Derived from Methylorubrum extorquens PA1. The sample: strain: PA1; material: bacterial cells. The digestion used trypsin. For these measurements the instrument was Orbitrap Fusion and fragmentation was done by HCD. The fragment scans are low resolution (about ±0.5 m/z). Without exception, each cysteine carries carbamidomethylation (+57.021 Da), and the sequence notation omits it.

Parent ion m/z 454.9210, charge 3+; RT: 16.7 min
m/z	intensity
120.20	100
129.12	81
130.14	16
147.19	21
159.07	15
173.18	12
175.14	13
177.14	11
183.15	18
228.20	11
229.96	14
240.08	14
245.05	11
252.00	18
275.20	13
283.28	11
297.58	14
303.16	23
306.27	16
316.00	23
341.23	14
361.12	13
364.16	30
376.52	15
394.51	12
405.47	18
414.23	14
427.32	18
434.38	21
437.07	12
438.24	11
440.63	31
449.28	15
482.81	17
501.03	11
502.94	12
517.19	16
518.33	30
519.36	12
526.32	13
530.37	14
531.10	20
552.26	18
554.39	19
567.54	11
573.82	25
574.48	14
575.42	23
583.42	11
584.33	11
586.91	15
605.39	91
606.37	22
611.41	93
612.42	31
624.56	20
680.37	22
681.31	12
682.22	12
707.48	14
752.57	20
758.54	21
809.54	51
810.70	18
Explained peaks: 147.19: y1 +K | 275.20: y2 +K | 518.33: y5 +GGE | 605.39: y6 +S | 303.16: y6++ | 809.54: y8 +GF | 405.47: y8++ | 228.20: b2 +RA | 341.23: b3 +L | 554.39: b5 +NV | 611.41: b6 +G | 306.27: b6++ | 758.54: b7 +F | 427.32: a4 | 129.12: y1-H2O or a1 | 120.20: F immonium | 519.36: y5 M+1 | 606.37: y6 M+1 | 612.42: b6 M+1 | 810.70: y8 M+1
Top candidate: RALNVGFSGGEKK 0.99
PTMs: none
Precursor mass error: -0.3 ppm
Explained intensity: 50%
Bond coverage: 8 of 12
Protein: Fe-S cluster assembly ATPase SufC (sufC, A0A1S1P444)
Precursor neutral mass: 1361.741 Da
Stretches of unproven order: R1-A2, N4-V5, G9-E11